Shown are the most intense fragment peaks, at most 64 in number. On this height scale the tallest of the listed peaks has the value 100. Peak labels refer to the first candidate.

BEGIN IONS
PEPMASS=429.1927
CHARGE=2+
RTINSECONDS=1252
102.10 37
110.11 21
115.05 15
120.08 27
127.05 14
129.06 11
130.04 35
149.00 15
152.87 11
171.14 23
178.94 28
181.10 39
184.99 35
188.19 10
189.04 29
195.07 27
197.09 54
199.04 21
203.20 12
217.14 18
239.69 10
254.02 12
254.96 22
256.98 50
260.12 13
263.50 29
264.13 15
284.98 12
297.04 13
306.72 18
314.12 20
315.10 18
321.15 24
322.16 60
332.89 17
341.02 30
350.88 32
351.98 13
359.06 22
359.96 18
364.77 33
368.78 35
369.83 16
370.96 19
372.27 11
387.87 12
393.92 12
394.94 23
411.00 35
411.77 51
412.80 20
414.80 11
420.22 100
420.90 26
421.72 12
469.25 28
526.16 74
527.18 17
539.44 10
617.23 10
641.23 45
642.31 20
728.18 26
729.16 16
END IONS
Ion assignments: [(184.99, "y1 +R[+10.0083]"), (322.16, "y2 +H"), (469.25, "y3 +F"), (526.16, "y4 +G"), (641.23, "y5 +D"), (728.18, "y6 +S"), (364.77, "y6(2+)"), (217.14, "b2 +ES"), (199.04, "b2-H2O"), (314.12, "b3-H2O"), (370.96, "b4-H2O"), (102.10, "a1"), (189.04, "a2"), (420.22, "precursor-H2O(2+)"), (110.11, "H immonium"), (120.08, "F immonium"), (527.18, "y4 M+1"), (642.31, "y5 M+1"), (729.16, "y6 M+1")]
Call: ESDGFHR[+10.0083] [confident]
PTMs: a heavy SILAC label on R7
Chemical formula: C29[13C]6H50N8[15N]4O13
Error: +0.6 ppm
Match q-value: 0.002
Neutral mass: 856.371 Da
Order not shown by the fragments: none

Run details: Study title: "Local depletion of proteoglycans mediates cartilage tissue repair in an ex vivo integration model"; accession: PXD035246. The sample was taken from Sus scrofa domesticus. Sample conditions: material: articular cartilage explant; medium: SILAC DMEM with 10% dialyzed FBS, heavy arginine and lysine. The proteins had been digested by trypsin. Note that the data were acquired on Orbitrap Fusion Lumos with HCD fragmentation. Fragments were measured at unit resolution, so match them within 0.5 m/z.